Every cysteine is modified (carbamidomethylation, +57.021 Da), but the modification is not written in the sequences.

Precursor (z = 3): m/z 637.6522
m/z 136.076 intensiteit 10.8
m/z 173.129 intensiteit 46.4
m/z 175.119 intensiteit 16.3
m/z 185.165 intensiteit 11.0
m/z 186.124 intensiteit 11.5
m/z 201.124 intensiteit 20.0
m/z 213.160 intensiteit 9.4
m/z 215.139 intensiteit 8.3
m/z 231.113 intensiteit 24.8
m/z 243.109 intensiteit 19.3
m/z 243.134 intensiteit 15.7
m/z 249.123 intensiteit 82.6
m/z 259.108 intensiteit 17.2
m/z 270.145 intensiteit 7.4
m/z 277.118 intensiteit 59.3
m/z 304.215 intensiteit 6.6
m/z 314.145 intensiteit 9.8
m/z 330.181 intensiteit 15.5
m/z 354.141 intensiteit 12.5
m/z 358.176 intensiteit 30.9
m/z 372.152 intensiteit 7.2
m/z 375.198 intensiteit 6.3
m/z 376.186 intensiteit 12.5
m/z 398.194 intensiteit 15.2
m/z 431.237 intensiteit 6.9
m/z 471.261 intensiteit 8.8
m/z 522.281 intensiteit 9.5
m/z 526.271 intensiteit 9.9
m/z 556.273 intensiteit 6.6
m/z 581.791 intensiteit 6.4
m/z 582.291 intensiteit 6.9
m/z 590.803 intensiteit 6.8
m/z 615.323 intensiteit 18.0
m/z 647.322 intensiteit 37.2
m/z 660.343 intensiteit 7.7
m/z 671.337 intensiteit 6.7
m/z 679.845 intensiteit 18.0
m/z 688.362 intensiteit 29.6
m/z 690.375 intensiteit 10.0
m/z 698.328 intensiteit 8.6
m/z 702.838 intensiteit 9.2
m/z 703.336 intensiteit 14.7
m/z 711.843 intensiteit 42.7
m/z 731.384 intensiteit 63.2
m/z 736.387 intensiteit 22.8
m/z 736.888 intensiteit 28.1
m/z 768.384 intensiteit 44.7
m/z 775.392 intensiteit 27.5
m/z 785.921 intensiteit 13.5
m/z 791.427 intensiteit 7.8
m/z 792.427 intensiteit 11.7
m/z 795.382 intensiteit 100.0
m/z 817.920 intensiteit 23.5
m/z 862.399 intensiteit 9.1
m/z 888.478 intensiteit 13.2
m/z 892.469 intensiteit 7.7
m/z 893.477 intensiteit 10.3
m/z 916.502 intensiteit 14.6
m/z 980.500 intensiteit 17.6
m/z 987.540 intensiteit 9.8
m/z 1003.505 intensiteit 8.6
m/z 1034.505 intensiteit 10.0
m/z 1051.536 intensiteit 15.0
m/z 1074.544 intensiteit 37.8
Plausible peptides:
* EFVLENQAGKPGFTAM(+15.99)R [0.99]
Mods: oxidation on M16 | Formula: C84H131N23O26S | Calculated mass: 1909.9356 Da | Mass error: -0.5 ppm | Share of listed intensity explained: 71% | Bond coverage: 9 of 16 | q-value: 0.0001 | Protein match: Ketol-acid reductoisomerase (NADP(+)) (ilvC, P29107) | Position in protein: 290-306 | Neutral mass: 1909.935 Da
Identified fragments:
y1 175.119
internal-VL-CO 185.165
internal-GK 186.124
internal-VL 213.160
internal-LE-CO 215.139
internal-NQ 243.109
internal-LE 243.134
a2 249.123
b2-H2O 259.108
b2 277.118
internal-NQA 314.145
internal-ENQ-H2O 354.141
b3-H2O 358.176
internal-ENQ 372.152
b3 376.186
y7++ 398.194
b4-H2O 471.261
y10++ 526.271
y11-NH3++ 581.791
y11-NH3++ isotope 582.291
y12-CH4SO++ 615.323
y12++ 647.322
y13-CH4SO++ 679.845
y6 698.328
y13-H2O++ 702.838
y13-NH3++ 703.336
y13++ 711.843
y7-CH4SO 731.384
y14-CH4SO++ 736.387
y14-CH4SO++ isotope 736.888
y14++ 768.384
y15-CH4SO++ 785.921
y7 795.382
y15++ 817.920
y9-CH4SO 916.502
y9 980.500
y10-CH4SO 987.540
y10-NH3 1034.505
y10 1051.536

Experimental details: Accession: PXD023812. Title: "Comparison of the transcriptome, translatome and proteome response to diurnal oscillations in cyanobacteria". The sample under study is from Synechocystis sp. PCC 6803 substr. GT-I. Digestion enzyme: trypsin. Fragment spectra were generated by HCD and measured on Q Exactive HF.